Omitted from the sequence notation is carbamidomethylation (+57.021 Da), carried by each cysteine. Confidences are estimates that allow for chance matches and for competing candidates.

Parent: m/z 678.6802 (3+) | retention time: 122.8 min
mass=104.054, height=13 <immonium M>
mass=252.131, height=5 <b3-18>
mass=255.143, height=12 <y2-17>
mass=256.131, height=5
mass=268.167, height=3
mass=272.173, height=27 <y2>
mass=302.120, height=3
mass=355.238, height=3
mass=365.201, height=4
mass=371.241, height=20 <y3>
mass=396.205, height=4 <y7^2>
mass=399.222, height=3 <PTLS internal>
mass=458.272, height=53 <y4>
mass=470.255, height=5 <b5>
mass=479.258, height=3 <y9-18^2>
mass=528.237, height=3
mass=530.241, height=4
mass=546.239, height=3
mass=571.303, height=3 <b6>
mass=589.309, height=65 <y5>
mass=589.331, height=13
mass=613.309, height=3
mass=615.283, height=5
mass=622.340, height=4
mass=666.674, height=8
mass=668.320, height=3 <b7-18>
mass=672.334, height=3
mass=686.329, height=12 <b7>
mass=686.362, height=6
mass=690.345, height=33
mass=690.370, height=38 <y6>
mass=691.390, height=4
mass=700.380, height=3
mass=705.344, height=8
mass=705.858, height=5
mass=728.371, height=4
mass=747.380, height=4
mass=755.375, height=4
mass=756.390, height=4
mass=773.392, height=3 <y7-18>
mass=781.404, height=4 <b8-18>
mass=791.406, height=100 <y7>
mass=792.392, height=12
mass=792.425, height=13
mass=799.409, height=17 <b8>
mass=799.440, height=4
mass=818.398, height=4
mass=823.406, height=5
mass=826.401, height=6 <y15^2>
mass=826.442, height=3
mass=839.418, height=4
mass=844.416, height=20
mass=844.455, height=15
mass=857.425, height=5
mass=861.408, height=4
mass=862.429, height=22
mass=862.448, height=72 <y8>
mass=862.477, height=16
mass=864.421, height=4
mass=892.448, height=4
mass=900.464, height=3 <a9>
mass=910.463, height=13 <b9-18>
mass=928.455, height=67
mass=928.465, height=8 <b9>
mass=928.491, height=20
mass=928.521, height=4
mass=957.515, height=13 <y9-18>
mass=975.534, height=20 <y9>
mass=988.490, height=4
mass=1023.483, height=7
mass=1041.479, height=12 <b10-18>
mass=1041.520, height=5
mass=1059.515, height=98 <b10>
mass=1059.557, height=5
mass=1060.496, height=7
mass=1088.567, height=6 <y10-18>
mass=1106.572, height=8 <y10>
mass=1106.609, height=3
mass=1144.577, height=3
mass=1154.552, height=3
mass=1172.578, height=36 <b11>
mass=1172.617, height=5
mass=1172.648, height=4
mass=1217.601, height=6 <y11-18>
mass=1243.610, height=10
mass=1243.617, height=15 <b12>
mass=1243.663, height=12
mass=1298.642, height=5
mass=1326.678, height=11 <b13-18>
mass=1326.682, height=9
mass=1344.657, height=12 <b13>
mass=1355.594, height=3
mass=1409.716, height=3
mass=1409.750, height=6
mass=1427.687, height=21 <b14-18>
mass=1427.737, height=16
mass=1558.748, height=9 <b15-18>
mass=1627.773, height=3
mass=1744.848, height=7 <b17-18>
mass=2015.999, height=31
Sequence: APTLSTDIEMIATTMSVPR 99%
Chemical formula: C86H148N22O30S2; Intensity explained: 60%; Bond coverage: 14 of 18; Precursor neutral mass: 2033.019 Da; Residues the ladder does not order: A1-L4, P18-R19

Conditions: The sample originates from Fasciola hepatica. Sample conditions: material: extracellular vesicles from excretory-secretory products; time: adult stage, 5 h culture; extract: gravity flow dialysis isolation. The digestion used trypsin.